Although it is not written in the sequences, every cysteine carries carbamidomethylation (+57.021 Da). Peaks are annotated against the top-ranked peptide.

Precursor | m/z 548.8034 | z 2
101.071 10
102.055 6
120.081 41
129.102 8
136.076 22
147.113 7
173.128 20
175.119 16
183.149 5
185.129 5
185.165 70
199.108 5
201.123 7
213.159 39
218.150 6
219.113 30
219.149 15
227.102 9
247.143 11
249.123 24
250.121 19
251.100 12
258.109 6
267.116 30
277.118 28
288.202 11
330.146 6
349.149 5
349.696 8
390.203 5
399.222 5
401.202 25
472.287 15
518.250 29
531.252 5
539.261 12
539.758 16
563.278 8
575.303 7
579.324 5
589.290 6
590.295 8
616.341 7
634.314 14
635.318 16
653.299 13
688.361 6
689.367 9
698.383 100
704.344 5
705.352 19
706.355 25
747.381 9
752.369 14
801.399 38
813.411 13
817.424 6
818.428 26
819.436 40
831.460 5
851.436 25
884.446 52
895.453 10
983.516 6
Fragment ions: y1 +R 175.119 | y2 +L 288.202 | y4 +PS 472.287 | y6 +PE 698.383 | y6++ 349.696 | y7 +D 813.411 | y8 +A 884.446 | y9 +V 983.516 | b2 +IV 213.159 | b4 +AD 399.222 | a2 185.165 | imm(E) 102.055
Peptide candidates:
  IVADPEPSLR - 99%
PTMs: none
Molecular formula: C48H81N13O16
Cleavages seen: 7 of 9
Observed mass: 1095.592 Da
Further peaks fit a co-eluting peptide: FELAASEATR, charge 2, m/z 547.78; its peaks: b2 277.118 | b3 390.203 | y5 563.278 | y6 634.314 | y7 705.352

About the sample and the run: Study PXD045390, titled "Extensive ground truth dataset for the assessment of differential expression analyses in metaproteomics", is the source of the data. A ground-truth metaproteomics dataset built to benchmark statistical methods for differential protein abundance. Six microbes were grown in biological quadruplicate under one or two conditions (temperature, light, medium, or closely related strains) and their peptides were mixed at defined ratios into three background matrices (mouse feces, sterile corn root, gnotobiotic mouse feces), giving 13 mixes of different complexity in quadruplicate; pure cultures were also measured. Digestion protease: trypsin. Instrument and fragmentation method: Orbitrap Exploris 480, HCD.